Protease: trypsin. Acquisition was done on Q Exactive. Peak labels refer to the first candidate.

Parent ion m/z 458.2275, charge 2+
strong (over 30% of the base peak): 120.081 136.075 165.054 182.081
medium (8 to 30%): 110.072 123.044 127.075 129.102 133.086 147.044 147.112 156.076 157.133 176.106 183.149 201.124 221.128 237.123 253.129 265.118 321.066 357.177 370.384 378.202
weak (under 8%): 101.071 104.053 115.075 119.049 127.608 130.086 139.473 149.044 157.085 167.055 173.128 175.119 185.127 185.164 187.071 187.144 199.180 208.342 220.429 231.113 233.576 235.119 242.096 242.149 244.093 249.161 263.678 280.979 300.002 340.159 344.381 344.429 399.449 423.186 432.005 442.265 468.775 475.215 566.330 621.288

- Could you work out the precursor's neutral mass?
  914.440 Da. Working: subtract the proton mass 1.00728 from the m/z, then multiply by 2.

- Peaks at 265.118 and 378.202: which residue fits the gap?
  Here the gap is 113.084, a match for leucine or isoleucine (L/I) with its residue mass of 113.084.

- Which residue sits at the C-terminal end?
  Tyrosine, written Y.

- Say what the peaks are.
  182.081 -> y1+, 265.118 -> b2+, 378.202 -> b3+, 621.288 -> b5+, 237.123 -> a2+, 357.177 -> internal IQD, 101.071 -> Q immonium, 136.075 -> Y immonium

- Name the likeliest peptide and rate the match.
  TYIQDIY (prob. 90%)